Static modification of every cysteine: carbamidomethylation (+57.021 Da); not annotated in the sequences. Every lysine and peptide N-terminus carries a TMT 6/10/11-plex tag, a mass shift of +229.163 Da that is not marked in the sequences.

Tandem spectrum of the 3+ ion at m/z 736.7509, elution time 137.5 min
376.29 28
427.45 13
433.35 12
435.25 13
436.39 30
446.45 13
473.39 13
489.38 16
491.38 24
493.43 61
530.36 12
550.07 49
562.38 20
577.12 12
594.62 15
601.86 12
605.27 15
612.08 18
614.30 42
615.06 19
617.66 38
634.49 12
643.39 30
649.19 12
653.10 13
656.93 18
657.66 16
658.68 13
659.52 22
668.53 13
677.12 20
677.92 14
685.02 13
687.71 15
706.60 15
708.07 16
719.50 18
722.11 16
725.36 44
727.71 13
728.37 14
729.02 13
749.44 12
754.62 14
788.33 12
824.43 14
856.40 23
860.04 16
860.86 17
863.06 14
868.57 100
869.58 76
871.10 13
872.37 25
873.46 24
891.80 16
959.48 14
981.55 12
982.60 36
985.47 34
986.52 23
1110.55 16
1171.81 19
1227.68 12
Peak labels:
mz,ion
981.55,y8+
491.38,y8++
1110.55,y9+
446.45,y11+++
473.39,b3+
530.36,b4+
643.39,b5+
872.37,b7+
985.47,b8+
493.43,b8++
550.07,b9++
1227.68,b10+
614.30,b10++
719.50,b12++
868.57,y7+ or y15++
986.52,b8+ isotope
Match: GSVGINDLIEIPAFHLQR 90%
PTMs: only the fixed ones
Molecular formula: C97[13C]4H163N26[15N]O28
Cleavages seen: 8 of 17
Source protein: Selenocysteine-specific elongation factor (PAPYR_9232, A0ABQ8UAG7)
Measured neutral mass: 2207.231 Da
Order taken from the database: G1-V3, N6-D7, I11-P12, A13-R18

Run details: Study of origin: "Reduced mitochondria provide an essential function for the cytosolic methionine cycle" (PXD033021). The biological source of the sample is Paratrimastix pyriformis. Recorded for this sample: material: cells; tmt channels: differential centrifugation subcellular fractions (LOPIT). The enzyme used for digestion was trypsin. For these measurements the instrument was Orbitrap Fusion and fragmentation was done by CID. Low-resolution MS/MS; allow 0.5 m/z on fragment masses.